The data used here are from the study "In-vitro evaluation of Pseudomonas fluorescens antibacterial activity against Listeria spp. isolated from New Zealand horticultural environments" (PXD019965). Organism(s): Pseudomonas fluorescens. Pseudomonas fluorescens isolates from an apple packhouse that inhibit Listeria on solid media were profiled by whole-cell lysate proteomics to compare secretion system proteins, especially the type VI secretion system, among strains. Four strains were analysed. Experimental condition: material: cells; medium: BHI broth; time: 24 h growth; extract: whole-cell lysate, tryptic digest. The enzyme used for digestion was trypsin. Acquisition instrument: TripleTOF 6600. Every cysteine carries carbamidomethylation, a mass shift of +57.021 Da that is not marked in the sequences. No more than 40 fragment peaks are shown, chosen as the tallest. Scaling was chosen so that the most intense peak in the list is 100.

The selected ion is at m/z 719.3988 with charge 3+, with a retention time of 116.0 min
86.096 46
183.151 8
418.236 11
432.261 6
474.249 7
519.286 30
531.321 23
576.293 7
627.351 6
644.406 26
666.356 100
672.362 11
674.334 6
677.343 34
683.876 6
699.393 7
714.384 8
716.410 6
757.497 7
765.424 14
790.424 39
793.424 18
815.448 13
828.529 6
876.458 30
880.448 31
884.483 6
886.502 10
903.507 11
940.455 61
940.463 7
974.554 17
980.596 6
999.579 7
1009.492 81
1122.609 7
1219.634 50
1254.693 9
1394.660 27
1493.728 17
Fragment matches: y6 576.293, y7 677.343, y8 790.424, y9 903.507, y10 974.554, b9 884.483, y13-H2O 1254.693, immonium L/I 86.096
ID: LLAVLAGMDLGQAILTDVGSAK 90%
Modified residues: none
Molecular formula: C95H166N24O30S
Mass error: -8.2 ppm
Explained intensity: 21%
Cleavages seen: 6 of 21
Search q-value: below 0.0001
Neutral mass: 2155.175 Da
Order taken from the database: L1-D9, L10-Q12, D17-K22